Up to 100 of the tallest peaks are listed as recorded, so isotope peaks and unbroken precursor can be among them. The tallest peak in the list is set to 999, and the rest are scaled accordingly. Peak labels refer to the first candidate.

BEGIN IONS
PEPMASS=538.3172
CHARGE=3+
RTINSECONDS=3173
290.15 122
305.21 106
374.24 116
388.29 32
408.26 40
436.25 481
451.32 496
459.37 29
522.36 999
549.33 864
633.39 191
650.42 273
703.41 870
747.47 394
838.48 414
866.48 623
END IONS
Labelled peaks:
mz,ion
451.32,y1 +K[TMTpro]
522.36,y2 +A
650.42,y3 +Q
747.47,y4 +P
374.24,y4++
436.25,b1 +[TMTpro]-M
549.33,b2 +I
703.41,b4 +PG
866.48,b5 +Y
633.39,y3-NH3
408.26,a1
838.48,a5
305.21,intact tag
Peptide: [TMTpro]-MIPGYPQAK[TMTpro] (prob. 99%)
Modified residues: a TMTpro tag on the N-terminus and a TMTpro tag on K9
Error: -0.4 ppm
Bond coverage: 7 of 8
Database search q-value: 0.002
Protein: Anoctamin-10 (ANO10, Q9NW15)
Location: 142-150
Organism: Homo sapiens
Residues whose order the peaks leave open: P3-G4

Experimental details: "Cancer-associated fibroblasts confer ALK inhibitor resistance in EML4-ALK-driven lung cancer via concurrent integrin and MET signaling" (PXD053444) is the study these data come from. Sampled organism(s): Homo sapiens. Recorded for this sample: run type: fraction series; extract: whole proteome (no phospho-enrichment); tmt channels: vehicle (DMSO) or ALK inhibitor (AL1), monoculture or coculture with fibroblasts, 4 replicates each; fraction: 24. The proteins underwent trypsin digestion. Instrument used: Q Exactive.